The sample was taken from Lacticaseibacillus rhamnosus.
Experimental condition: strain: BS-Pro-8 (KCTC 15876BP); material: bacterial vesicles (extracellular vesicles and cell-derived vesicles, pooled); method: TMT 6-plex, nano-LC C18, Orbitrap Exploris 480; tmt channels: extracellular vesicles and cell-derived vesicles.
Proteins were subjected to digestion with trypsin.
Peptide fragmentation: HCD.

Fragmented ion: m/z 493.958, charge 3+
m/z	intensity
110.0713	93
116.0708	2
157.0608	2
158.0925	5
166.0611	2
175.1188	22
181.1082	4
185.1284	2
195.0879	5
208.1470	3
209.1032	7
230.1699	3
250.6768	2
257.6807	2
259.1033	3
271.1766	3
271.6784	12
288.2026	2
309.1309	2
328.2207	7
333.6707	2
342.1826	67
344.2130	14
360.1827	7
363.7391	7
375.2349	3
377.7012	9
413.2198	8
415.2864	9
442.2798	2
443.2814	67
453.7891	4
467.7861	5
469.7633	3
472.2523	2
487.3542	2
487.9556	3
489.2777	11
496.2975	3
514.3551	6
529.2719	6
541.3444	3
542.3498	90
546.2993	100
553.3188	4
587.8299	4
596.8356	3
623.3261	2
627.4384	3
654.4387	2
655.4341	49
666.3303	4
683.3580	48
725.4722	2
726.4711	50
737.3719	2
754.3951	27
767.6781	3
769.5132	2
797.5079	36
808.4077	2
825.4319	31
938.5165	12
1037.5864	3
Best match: (tmt)-NVVIAAHGNSLR
P(correct): 99%
Could also be: none
Formula: C61[13C]4H111N20[15N]O18
Calculated mass: 1478.8520 Da
Intensity explained: 93%
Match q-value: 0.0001
Source protein: 2,3-bisphosphoglycerate-dependent phosphoglycerate mutase (gpmA, A0A2A5L7N8)
Protein positions: 176-187
Annotated peaks:
110.07 immonium H
158.09 y1-NH3
175.12 y1
181.11 int AH-CO
185.13 int IA
195.09 int HG
209.10 int AH
230.17 cleaved tag
259.10 int GNS
271.18 y2-NH3
288.20 y2
309.13 int HGN
333.67 y6-NH3^2
342.18 y6^2
344.21 b1
375.23 y3
377.70 y7^2
413.22 y8^2
415.29 a2
443.28 b2
467.79 b7^2
469.76 y9^2
472.25 y4-NH3
487.96 parent-H2O^3
489.28 y4
496.30 b8^2
514.36 a3
529.27 y5-NH3
542.35 b3
546.30 y5
553.32 b9^2
587.83 b10-H2O^2
596.84 b10^2
627.44 a4
655.43 b4
666.33 y6-NH3
683.36 y6
726.47 b5
737.37 y7-NH3
754.40 y7
769.51 a6
797.51 b6
808.41 y8-NH3
825.43 y8
938.52 y9
1037.59 y10